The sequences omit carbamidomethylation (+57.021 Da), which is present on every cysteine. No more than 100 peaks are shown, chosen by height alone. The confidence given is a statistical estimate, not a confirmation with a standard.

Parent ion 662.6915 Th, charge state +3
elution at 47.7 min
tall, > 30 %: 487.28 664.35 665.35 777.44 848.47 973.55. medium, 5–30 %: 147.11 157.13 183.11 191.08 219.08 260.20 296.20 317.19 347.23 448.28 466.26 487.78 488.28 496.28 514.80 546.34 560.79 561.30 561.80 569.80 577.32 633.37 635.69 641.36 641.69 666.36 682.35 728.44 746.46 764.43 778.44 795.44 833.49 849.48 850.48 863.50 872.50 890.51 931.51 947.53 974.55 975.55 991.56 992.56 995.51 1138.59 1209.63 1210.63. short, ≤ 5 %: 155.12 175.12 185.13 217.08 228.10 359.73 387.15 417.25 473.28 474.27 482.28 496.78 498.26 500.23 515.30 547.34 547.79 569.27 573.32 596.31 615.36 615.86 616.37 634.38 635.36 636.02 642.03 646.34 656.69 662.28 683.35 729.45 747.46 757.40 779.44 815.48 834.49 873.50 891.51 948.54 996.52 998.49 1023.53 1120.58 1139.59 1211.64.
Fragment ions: y1+ +K (147.11), y2+ +L (260.20), y3+ +S (347.23), y4+ +T (448.28), y5+ +E (577.32), y6+ +S (664.35), y7+ +I (777.44), y8+ +A (848.47), y9+ +M[+15.9949] (995.51), y9++ (498.26), b2+ +[+26.0157]-VG (183.11), b3+ +I (296.20), b5+ +LH (546.34), b6+ +S (633.37), b6++ (317.19), b7+ +L (746.46), b8+ +S (833.49), b8++ (417.25), b9+ +G (890.51), b10+ +T (991.56), b10++ (496.28), b11+ +M[+15.9949] (1138.59), b11++ (569.80), b12+ +A (1209.63), y6-H2O+ (646.34), y9-CH4SO+ (931.51), y9-CH4SO++ (466.26), b6-H2O+ (615.36), b7-H2O+ (728.44), b8-H2O+ (815.48), b9-H2O+ (872.50), b10-H2O+ (973.55), b10-H2O++ (487.28), b11-H2O+ (1120.58), b11-H2O++ (560.79), b12-H2O++ (596.31), a2+ (155.12), parent-CH4SO+++ (641.36), parent-H2O+++ (656.69), internal AI-CO (157.13), internal AI (185.13), internal M[+15.9949]A-CO (191.08), internal SE (217.08), internal M[+15.9949]A (219.08), b10-H2O++ iso1 (487.78), b10-H2O++ iso2 (488.28), b10++ iso1 (496.78), b5+ iso1 (547.34), b11-H2O++ iso1 (561.30), b11-H2O++ iso2 (561.80), b6-H2O+ iso1 (616.37), b6+ iso1 (634.38), parent-CH4SO+++ iso1 (641.69), parent-CH4SO+++ iso2 (642.03), y6+ iso1 (665.35), y6+ iso2 (666.36), b7-H2O+ iso1 (729.45), b7+ iso1 (747.46), y7+ iso1 (778.44), y7+ iso2 (779.44), b8+ iso1 (834.49), y8+ iso1 (849.48), y8+ iso2 (850.48), b9-H2O+ iso1 (873.50), b9+ iso1 (891.51), b10-H2O+ iso1 (974.55), b10-H2O+ iso2 (975.55), b10+ iso1 (992.56), y9+ iso1 (996.52), b11+ iso1 (1139.59), b12+ iso1 (1210.63), b12+ iso2 (1211.64)
ID: [+26.0157]-VGILHSLSGTM[+15.9949]AISETSLK (prob. 85%); alternatively other (prob. 15%)
Calculated monoisotopic mass: 1985.0503 Da; Precursor mass error: +1.2 ppm; Explained intensity: 86%; Backbone bonds with an ion: 16 of 18; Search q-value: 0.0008; Residues whose order the peaks leave open: V1-G2, L4-H5

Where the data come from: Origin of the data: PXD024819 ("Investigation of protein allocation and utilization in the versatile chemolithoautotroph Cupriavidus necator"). The sample was obtained from Cupriavidus necator H16. The study asks how the chemolithoautotroph Cupriavidus necator H16 allocates its proteome across growth conditions. Cells were grown in chemostats limited by fructose, formate, succinate or ammonium, with the dilution (growth) rate raised stepwise from 0.05 to 0.25 per hour. Steady-state proteomes were quantified label-free and used to constrain a resource balance analysis model. Conditions of this sample: strain: H16 (DSM 428); genome: GCA_000009285.2; material: whole cells; setting: chemostat steady state; medium: minimal medium, ammonium limitation (fructose carbon source); dilution rate: 0.25 per hour. Enzyme used for proteolysis: trypsin. Fragmentation by HCD; spectra measured on Q Exactive HF.